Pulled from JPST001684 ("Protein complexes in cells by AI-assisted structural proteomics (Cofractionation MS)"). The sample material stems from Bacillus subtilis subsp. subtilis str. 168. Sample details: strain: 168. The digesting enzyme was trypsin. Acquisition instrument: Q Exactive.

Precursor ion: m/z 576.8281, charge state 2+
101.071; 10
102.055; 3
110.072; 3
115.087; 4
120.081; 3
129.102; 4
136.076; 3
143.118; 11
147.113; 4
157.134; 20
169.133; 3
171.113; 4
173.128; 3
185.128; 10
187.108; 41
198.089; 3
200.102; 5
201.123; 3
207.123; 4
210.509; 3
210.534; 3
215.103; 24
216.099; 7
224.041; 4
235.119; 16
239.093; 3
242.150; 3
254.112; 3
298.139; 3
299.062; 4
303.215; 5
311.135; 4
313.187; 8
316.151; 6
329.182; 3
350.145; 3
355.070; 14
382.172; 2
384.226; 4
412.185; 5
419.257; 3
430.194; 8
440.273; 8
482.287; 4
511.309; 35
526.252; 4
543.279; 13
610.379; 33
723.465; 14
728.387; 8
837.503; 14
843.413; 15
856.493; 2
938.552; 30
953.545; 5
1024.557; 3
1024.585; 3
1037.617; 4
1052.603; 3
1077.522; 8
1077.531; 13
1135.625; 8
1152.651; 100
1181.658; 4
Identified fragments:
ion	m/z
y1	147.113
y2	303.215
y3	440.273
y4	511.309
y5	610.379
y6	723.465
y7	837.503
y7++	419.257
y8	938.552
y9	1037.617
b2	215.103
b3	316.151
b4	430.194
b5	543.279
y1-H2O	129.102
b3-H2O	298.139
b4-H2O	412.185
b5-NH3	526.252
a2	187.108
p	1152.651
int VA-CO	143.118
int VA	171.113
int VT-CO	173.128
int TN-H2O	198.089
int VT	201.123
int TN	216.099
int TNL	329.182
imm. H	110.072
Possible identities: {"DVTNLVAHRK": "very high"}
Mods: none | Chemical formula: C49H85N17O15 | Calculated monoisotopic mass: 1151.6411 Da | Bonds covered: 9 of 9 | Source protein: Dihydrolipoyllysine-residue acetyltransferase component of pyruvate dehydrogenase complex (pdhC, P21883) | Residues: 245-254 | Organism: Bacillus subtilis | Observed mass: 1151.642 Da | Peptide ends: one end was not made by the enzyme | Stretches of unproven order: none